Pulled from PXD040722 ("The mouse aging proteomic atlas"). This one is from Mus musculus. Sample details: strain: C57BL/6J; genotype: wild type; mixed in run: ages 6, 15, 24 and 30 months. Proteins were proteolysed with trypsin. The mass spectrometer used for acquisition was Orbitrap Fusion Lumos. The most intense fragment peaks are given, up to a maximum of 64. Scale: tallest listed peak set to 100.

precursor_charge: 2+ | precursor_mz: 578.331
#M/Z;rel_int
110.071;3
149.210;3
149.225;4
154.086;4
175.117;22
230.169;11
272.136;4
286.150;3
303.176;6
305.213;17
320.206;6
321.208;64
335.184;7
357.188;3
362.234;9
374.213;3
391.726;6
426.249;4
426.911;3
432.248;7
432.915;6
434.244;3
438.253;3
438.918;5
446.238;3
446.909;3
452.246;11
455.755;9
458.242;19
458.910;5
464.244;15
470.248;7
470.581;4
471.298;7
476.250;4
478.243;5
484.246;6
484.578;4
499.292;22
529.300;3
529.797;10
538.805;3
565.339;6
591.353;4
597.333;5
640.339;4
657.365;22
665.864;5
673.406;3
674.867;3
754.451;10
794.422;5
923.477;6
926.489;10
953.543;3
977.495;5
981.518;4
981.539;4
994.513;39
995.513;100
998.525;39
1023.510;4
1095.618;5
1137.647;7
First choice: [TMTpro]-GHP[Oxidation]GLAGAR
P(correct): 0.75
Precursor neutral mass: 1154.647 Da
Peak labels: 110.071 is imm. H; 175.117 is y1; 286.150 is y3-NH3; 303.176 is y3; 305.213 is intact tag; 335.184 is b4 2+; 357.188 is y4-NH3; 362.234 is b1; 374.213 is y4; 391.726 is b5 2+; 455.755 is b7 2+; 471.298 is a2; 499.292 is b2; 640.339 is y7-NH3; 657.365 is y7; 794.422 is y8; 953.543 is a8; 981.539 is b8